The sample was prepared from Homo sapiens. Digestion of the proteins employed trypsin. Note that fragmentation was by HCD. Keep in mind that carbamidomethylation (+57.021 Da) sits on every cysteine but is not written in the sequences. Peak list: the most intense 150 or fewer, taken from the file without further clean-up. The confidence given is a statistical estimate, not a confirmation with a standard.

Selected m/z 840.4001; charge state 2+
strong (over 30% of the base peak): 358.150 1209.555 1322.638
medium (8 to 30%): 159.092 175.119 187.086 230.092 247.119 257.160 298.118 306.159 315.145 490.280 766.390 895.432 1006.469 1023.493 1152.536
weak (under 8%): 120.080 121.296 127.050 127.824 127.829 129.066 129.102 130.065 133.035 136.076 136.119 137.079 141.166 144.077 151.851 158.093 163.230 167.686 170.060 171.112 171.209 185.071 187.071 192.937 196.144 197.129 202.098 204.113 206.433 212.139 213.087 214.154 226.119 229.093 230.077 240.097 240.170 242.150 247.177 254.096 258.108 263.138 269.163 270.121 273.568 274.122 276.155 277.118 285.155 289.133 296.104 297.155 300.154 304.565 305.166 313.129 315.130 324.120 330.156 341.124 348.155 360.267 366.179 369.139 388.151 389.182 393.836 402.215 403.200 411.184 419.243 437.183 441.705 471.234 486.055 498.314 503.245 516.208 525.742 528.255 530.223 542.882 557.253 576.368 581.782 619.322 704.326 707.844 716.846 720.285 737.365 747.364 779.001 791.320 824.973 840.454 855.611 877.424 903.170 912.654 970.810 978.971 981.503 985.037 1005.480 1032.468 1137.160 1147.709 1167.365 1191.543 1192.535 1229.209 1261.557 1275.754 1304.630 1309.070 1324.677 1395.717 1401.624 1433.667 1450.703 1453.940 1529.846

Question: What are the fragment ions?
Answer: y1 +R (175.12); y2 +M (306.16); y3 +L (419.24); y4 +A (490.28); y5 +E (619.32); y6 +F (766.39); y7 +E (895.43); y8 +Q (1023.49); y9 +E (1152.54); y10 +G (1209.56); y11 +I (1322.64); y12 +Q (1450.70); b1 +[Carbamyl]-W (230.09); b2 +Q (358.15); b3 +I (471.23); b4 +G (528.26); b10 (1261.56); y1-NH3 (158.09); y2-NH3 (289.13); y3-NH3 (402.22); y7-H2O (877.42); y8-H2O (1005.48); y8-NH3 (1006.47); y8-H2O 2+ (503.25); y10-H2O (1191.54); y11-H2O (1304.63); y12-NH3 (1433.67); y12-H2O 2+ (716.85); b2-NH3 (341.12); a1 (202.10); a2 (330.16); internal IG (171.11); internal GE (187.07); internal QI-CO (214.15); internal EQ-H2O (240.10); internal QI (242.15); internal EQ (258.11); internal EF (277.12); internal IGE (300.15); internal GEQ (315.13); internal FEA (348.16); imm F (120.08); imm W (159.09)

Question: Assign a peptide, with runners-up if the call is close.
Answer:
1) [Carbamyl]-WQIGEQEFEALMR - 99%

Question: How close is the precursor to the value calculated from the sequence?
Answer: The calculated value is m/z 840.3959, and the resulting error is +4.9 ppm.